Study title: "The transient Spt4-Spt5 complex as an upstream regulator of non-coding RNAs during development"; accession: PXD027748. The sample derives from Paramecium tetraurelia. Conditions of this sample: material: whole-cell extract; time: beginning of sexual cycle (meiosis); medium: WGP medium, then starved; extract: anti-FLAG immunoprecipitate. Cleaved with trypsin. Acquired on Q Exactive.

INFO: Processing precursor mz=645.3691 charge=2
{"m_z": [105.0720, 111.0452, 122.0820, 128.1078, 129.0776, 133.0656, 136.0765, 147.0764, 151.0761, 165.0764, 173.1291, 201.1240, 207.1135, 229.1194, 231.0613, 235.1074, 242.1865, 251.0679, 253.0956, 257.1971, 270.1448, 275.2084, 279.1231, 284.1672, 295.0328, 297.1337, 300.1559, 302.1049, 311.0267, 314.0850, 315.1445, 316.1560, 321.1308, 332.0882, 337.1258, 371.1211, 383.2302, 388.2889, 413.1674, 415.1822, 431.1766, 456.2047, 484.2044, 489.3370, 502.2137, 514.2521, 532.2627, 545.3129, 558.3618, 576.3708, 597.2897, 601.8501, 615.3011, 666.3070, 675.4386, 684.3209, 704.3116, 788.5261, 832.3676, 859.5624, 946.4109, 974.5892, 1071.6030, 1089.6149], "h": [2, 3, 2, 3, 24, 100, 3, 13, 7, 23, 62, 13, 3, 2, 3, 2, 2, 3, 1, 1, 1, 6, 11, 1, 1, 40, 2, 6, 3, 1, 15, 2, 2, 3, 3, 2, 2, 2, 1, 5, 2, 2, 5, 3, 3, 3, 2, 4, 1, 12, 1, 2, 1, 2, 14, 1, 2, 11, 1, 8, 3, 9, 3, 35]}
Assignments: a2 173.1291, y10 1089.6149, y6 675.4386, b2 201.1240, y5 576.3708, y7 788.5261, y9 974.5892, y8 859.5624, y2 275.2084, int(IDDA) 415.1822, b5-H2O 484.2044, y10^2 545.3129, y4 489.3370, b5 502.2137, y10-H2O 1071.6030, y3 388.2889, int(DAL) 300.1559, b4 431.1766, y11^2 601.8501, b3 316.1560, b4-H2O 413.1674, b6-H2O 597.2897, b6 615.3011, y2-H2O 257.1971, y5-H2O 558.3618
ID: SIDDALVSTIKK (99%)
Modifications: none | Calculated monoisotopic mass: 1288.7238 Da | Error: -0.1 ppm | Matched intensity: 41% | Bond coverage: 10 of 11 | Protein match: 60S ribosomal protein L6 (GSPATT00019021001, A0DP72) | Residues: 152-163 | Taxon: Paramecium tetraurelia | Neutral mass: 1288.724 Da | Stretches of unproven order: none